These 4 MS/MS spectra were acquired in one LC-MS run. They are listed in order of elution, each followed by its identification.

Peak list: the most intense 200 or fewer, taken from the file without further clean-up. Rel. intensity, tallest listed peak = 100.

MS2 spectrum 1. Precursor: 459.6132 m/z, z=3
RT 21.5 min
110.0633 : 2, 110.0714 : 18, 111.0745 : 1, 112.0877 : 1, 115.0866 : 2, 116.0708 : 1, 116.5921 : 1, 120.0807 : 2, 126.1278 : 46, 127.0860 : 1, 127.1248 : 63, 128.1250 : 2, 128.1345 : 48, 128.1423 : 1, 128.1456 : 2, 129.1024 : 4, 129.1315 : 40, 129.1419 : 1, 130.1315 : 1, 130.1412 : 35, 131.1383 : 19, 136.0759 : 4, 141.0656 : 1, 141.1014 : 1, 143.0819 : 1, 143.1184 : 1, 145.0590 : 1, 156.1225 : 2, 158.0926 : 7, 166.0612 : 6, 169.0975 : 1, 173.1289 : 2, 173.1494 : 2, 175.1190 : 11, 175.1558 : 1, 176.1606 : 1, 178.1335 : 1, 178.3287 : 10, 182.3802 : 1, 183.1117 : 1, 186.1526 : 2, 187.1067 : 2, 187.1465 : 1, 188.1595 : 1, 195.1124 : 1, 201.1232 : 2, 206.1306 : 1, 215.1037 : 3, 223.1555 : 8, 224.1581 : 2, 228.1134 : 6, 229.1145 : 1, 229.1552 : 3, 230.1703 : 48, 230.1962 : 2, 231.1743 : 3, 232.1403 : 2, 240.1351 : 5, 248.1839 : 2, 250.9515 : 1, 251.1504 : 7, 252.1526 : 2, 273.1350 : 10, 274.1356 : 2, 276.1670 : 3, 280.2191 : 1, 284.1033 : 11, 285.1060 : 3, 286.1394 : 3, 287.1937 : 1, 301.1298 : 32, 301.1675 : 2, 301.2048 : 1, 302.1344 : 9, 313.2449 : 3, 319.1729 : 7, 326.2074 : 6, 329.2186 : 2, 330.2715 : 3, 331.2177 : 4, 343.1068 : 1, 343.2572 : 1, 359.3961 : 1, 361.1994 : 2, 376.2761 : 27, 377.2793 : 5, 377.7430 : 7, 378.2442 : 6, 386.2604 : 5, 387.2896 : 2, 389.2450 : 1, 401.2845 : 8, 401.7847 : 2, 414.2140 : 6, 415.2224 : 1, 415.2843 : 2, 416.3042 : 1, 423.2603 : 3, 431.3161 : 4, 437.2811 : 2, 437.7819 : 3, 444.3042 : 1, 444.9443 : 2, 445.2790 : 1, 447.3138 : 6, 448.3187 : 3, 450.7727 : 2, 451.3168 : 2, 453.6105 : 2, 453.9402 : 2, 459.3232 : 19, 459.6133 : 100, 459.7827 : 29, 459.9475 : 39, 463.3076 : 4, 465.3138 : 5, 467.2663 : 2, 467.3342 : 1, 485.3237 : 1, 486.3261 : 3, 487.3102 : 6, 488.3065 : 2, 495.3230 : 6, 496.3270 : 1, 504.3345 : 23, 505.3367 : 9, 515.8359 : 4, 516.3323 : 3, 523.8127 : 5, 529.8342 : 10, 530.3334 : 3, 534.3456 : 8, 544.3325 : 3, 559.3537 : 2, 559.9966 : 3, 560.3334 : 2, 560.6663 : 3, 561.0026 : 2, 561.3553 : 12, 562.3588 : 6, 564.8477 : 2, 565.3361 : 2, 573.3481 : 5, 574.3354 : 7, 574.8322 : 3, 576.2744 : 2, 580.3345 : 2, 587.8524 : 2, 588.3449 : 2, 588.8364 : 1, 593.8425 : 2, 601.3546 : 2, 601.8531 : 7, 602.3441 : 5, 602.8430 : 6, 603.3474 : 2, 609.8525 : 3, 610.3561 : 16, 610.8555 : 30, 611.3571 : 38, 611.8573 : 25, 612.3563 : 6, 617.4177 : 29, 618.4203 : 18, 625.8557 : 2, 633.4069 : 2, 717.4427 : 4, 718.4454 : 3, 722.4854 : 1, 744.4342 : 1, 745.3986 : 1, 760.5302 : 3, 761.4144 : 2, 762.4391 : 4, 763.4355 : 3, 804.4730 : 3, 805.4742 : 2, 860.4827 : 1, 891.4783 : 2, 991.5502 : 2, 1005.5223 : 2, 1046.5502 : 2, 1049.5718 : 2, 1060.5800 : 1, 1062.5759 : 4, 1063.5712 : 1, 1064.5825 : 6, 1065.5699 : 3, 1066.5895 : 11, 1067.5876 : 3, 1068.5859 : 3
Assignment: (+229.16)-TIK(+229.16)QESGR (confidence 90%)
Peak annotations: 459.6133 [precursor³⁺]; 127.1248 [reporter]; 128.1345 [reporter]; 230.1703 [intact tag]; 126.1278 [reporter]; 129.1315 [reporter]; 459.9475 [precursor³⁺ M+1]; 130.1412 [reporter]; 131.1383 [reporter]; 175.1190 [y1]; 529.8342 [b5²⁺]; 401.2845 [b3²⁺]; 319.1729 [y3]; 158.0926 [y1-NH3]; 523.8127 [y7²⁺]; 465.3138 [b4²⁺]; 573.3481 [b6²⁺]; 331.2177 [b1]; 231.1743 [intact tag M+1]; 530.3334 [b5²⁺ M+1]; 453.6105 [precursor-H2O³⁺]; 467.2663 [y6²⁺]; 128.1250 [reporter]; 401.7847 [b3²⁺ M+1]; 576.2744 [y5]; 232.1403 [y2]; 129.1419 [reporter]; 416.3042 [a2]; 130.1315 [reporter]; 444.3042 [b2]; 112.0877 [immonium R-NH3]; 128.1423 [reporter]

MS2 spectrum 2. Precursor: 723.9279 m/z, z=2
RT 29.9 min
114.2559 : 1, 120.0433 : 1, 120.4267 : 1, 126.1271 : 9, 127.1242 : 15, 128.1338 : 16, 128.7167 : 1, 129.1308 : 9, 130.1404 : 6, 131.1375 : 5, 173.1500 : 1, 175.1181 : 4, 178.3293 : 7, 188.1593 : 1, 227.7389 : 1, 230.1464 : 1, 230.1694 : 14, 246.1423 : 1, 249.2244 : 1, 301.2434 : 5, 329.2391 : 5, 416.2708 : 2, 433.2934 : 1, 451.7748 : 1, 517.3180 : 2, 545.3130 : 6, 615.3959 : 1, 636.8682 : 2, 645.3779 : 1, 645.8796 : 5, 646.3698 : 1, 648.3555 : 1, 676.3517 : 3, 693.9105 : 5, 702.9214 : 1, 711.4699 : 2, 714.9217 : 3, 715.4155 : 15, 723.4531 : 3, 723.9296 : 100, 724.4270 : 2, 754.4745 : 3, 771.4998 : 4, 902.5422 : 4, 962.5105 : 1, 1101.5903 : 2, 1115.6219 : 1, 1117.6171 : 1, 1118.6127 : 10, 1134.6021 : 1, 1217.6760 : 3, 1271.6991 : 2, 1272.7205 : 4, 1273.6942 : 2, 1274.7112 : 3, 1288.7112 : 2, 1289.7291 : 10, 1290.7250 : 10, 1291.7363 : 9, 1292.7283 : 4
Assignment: (+229.16)-VSEMPAAK(+229.16)R (confidence 98%)
Peak annotations: 723.9296 [precursor²⁺]; 128.1338 [reporter]; 715.4155 [precursor-NH3²⁺]; 127.1242 [reporter]; 230.1694 [intact tag]; 1118.6127 [y8]; 129.1308 [reporter]; 126.1271 [reporter]; 545.3130 [b3]; 130.1404 [reporter]; 301.2434 [a1]; 329.2391 [b1]; 131.1375 [reporter]; 771.4998 [y5]; 175.1181 [y1]; 1272.7205 [b8]; 902.5422 [y6]; 754.4745 [y5-NH3]; 676.3517 [b4]; 714.9217 [precursor-H2O²⁺]; 636.8682 [b8²⁺]; 1101.5903 [y8-NH3]; 416.2708 [b2]; 724.4270 [precursor²⁺ M+1]; 517.3180 [a3]; 648.3555 [a4]; 451.7748 [y6²⁺]

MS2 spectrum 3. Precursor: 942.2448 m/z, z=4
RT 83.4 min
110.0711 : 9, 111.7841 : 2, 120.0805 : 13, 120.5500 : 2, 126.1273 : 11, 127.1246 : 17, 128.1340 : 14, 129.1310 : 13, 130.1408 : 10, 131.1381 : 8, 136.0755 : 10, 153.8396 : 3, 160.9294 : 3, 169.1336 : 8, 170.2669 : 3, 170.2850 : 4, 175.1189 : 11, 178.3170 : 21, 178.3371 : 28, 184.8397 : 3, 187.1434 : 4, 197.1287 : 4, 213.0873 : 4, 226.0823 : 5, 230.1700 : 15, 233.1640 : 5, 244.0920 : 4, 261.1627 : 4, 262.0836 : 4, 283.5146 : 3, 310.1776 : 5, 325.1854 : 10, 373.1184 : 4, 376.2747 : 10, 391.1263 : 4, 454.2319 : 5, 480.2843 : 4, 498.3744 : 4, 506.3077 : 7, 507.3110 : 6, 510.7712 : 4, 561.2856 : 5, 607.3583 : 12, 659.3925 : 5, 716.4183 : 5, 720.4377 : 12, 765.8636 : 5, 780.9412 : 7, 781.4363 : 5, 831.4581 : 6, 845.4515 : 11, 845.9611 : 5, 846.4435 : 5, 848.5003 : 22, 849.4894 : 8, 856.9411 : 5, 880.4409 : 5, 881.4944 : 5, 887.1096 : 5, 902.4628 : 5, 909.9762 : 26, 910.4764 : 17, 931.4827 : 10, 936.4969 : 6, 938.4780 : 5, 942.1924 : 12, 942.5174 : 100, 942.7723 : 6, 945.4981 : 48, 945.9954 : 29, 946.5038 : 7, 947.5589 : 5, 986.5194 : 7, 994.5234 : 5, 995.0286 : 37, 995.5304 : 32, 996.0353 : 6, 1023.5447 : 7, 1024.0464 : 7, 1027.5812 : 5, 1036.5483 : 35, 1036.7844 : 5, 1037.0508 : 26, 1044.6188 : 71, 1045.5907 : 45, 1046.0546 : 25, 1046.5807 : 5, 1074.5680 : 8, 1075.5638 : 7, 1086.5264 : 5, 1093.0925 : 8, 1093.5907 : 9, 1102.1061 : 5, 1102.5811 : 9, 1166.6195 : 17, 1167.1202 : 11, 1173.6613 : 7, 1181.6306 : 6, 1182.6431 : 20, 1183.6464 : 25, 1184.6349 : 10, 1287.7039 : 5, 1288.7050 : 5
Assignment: (+229.16)-LSQTSNVDK(+229.16)EEEAVTIEM(+15.99)NEPVQLTFALR (confidence 99%)
Peak annotations: 1044.6188 [y9]; 945.4981 [b13²⁺]; 995.0286 [b14²⁺]; 995.5304 [b14²⁺ M+1]; 945.9954 [b13²⁺ M+1]; 909.9762 [b12²⁺]; 848.5003 [y7]; 910.4764 [b12²⁺ M+1]; 1166.6195 [b17²⁺]; 127.1246 [reporter]; 230.1700 [intact tag]; 128.1340 [reporter]; 129.1310 [reporter]; 120.0805 [immonium F]; 720.4377 [y6]; 607.3583 [y5]; 175.1189 [y1]; 1167.1202 [b17²⁺ M+1]; 126.1273 [reporter]; 845.4515 [b11²⁺]; 130.1408 [reporter]; 325.1854 [internal PVQ]; 1093.5907 [b16-H2O²⁺ M+1]; 131.1381 [reporter]; 1074.5680 [b8]; 169.1336 [internal PV-CO]; 1093.0925 [b16-H2O²⁺]; 946.5038 [b13²⁺ M+2]; 1075.5638 [b8 M+1]; 780.9412 [b10²⁺]; 986.5194 [b14-NH3²⁺]; 506.3077 [y4]; 1173.6613 [y10]; 996.0353 [b14²⁺ M+2]; 1288.7050 [y11 M+1]; 1102.1061 [b16²⁺]; 454.2319 [internal EPVQ]; 947.5589 [y8]; 1287.7039 [y11]; 1027.5812 [y9-NH3]; 226.0823 [internal NE-H2O]; 659.3925 [b4]; 716.4183 [b9²⁺]; 781.4363 [b10²⁺ M+1]; 391.1263 [internal EM(+15.99)N]; 244.0920 [internal NE]; 373.1184 [internal EM(+15.99)N-H2O]; 197.1287 [internal PV]; 262.0836 [internal M(+15.99)N]

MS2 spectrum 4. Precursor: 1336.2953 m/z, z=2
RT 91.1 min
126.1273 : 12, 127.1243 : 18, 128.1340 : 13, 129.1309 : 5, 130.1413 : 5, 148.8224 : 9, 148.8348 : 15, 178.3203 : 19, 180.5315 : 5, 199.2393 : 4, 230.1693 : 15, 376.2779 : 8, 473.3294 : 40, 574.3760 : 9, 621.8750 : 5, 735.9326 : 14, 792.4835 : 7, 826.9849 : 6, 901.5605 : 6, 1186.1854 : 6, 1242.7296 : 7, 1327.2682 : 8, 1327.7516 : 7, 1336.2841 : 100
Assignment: (+229.16)-AK(+229.16)NEILDEVISLSQVTPK(+229.16) (confidence 90%)
Peak annotations: 473.3294 [y2]; 127.1243 [reporter]; 230.1693 [intact tag]; 735.9326 [b9²⁺]; 128.1340 [reporter]; 126.1273 [reporter]; 574.3760 [y3]; 376.2779 [y1]; 1327.2682 [precursor-H2O²⁺]; 1242.7296 [b7]; 792.4835 [b10²⁺]; 826.9849 [b11-H2O²⁺]; 901.5605 [b4]; 1186.1854 [y17²⁺]; 130.1413 [reporter]; 129.1309 [reporter]

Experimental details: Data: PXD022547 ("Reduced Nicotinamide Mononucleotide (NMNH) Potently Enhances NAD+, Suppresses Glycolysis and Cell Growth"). organism=Homo sapiens. Proteins were digested with trypsin. Instrument and fragmentation method: Orbitrap Fusion Lumos, HCD.